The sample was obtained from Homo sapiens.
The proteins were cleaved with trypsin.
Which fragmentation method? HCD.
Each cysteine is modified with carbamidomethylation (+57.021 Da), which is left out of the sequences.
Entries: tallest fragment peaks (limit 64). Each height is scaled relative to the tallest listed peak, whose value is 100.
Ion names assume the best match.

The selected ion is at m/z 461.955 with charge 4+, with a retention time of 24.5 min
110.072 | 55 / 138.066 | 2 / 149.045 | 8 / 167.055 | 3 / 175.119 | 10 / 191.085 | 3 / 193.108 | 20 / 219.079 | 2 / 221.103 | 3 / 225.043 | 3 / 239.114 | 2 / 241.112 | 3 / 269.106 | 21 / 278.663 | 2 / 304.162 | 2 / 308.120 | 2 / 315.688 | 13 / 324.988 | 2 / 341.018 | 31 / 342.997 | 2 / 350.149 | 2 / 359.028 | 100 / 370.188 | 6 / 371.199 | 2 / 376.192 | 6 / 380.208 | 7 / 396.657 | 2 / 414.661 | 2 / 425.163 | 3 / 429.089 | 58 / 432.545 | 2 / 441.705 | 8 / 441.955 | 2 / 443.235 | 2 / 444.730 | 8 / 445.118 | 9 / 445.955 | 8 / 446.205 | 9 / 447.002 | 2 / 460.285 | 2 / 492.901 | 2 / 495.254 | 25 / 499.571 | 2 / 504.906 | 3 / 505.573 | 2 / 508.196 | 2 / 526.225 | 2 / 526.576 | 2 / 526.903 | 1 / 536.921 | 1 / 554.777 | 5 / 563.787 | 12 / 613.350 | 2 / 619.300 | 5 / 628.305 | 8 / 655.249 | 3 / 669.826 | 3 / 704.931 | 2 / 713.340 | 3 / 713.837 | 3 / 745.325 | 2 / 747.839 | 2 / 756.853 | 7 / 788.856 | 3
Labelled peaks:
* 175.12 = y1
* 304.16 = y2
* 315.69 = y5^2
* 380.21 = y6^2
* 444.73 = y7^2
* 495.25 = y8^2
* 563.79 = y9^2
* 376.19 = y9^3
* 628.31 = y10^2
* 788.86 = y13^2
* 269.11 = b2
* 443.24 = y3-NH3
* 278.66 = y4-NH3^2
* 554.78 = y9-H2O^2
* 619.30 = y10-H2O^2
* 756.85 = y13-CH4SO^2
* 425.16 = b4-H2O
* 655.25 = b6-CH4SO
* 241.11 = a2
* 445.96 = p-CH4SO^4
* 110.07 = imm. H
* 446.21 = p-CH4SO^4+i
Shortlist:
1. HMSSM[Oxidation]EHTEEGLRER, confident, 99%
Modifications: oxidation on M5
Molecular formula: C72H117N25O28S2
Explained intensity: 41%
Bonds covered: 9 of 14
From protein: BCAS3 microtubule associated cell migration factor (BCAS3, Q9H6U6)
Order taken from the database: H1-M2, S3-M5, G11-R13